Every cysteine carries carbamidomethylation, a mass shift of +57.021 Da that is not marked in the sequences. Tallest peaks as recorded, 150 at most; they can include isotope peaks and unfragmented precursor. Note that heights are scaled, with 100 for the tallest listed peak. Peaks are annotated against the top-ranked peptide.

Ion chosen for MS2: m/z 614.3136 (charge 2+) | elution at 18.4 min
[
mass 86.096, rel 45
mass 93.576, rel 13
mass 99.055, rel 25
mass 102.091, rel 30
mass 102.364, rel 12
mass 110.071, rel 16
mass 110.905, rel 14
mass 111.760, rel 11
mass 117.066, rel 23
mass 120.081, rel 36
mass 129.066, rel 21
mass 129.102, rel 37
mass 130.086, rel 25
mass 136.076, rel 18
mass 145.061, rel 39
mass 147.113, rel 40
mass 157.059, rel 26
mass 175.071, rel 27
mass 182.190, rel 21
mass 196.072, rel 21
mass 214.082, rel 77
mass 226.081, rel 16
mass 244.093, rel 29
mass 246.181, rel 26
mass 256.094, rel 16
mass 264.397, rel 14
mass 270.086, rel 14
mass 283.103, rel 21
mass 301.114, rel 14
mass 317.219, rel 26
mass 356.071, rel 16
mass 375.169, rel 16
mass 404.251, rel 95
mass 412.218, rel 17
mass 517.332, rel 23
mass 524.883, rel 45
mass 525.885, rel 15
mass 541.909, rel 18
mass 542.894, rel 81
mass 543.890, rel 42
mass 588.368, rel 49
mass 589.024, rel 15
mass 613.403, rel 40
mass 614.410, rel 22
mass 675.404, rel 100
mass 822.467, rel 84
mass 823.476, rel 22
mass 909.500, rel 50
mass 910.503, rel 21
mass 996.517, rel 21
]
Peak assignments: imm. L/I = 86.096, a2 = 117.066, imm. F = 120.081, y1-H2O = 129.102, y1-NH3 = 130.086, b2 = 145.061, y1 = 147.113, internal SS-H2O = 157.059, internal SS = 175.071, b3-H2O = 214.082, y2 = 246.181, b4-H2O = 301.114, y3 = 317.219, y4 = 404.251, y5 = 517.332, y6 = 588.368, y7 = 675.404, y8 = 822.467, y8 isotope = 823.476, y9 = 909.500, y9 isotope = 910.503, y10 = 996.517
Putative IDs:
#1 GSSSSFSAISAVK (confidence 99%)
Elemental formula: C52H86N14O20 | Calculated mass: 1226.6143 Da | Precursor error: -1.3 ppm | Explained intensity: 59% | Backbone bonds with an ion: 11 of 12 | Protein match: Pathogenesis-related protein 1 (At1g50060, Q9LPM7) | Location: 83-95

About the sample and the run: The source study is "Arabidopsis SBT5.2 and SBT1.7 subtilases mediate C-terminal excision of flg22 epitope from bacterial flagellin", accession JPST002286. Apoplastic fluid or o-chlorophenol-extracted culture medium proteins (or gel pieces) reduced with TCEP, alkylated, Lys-C/trypsin digested, C18 desalted; flagellin digests extracted without trypsin. Nano-LC C18, Q Exactive DDA, HCD top10. Recorded for this sample: organism: Arabidopsis thaliana; strain: Columbia; material: native 2D gel piece of submerged culture medium; genotype: wild type; medium: B5 liquid medium with 1% sucrose; extract: in-gel Lys-C/trypsin digest; in-gel activity: negative control spot. The digest was prepared with trypsin. Fragmentation: HCD; instrument: Q Exactive.